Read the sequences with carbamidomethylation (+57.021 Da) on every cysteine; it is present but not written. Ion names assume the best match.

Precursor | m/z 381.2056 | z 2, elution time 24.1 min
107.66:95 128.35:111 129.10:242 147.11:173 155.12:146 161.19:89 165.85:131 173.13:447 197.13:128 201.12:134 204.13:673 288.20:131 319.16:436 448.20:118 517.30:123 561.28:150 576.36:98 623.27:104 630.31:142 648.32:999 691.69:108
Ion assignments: y1 +K at 147.11, y2 +G at 204.13, y3 +D at 319.16, y4 +E at 448.20, y5 +L at 561.28, y6 +S at 648.32, b2 +IS at 201.12, y1-H2O at 129.10, y6-H2O at 630.31, a2 at 173.13
Proposed peptide: ISLEDGK
Posterior probability: 0.95
Calculated mass: 760.3967 Da; Error: -0.0 ppm; Observed mass: 760.397 Da; Order not shown by the fragments: none

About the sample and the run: This one is from Bacillus amyloliquefaciens. The sample: strain: Ba168 (CGMCC 6462); material: culture supernatant proteins; medium: inorganic nitrogen medium (glucose, ammonium sulfate); time: 72 h; extract: ammonium sulfate precipitate, tryptic digest. The protein sample was treated with trypsin for digestion. Spectra from Q Exactive.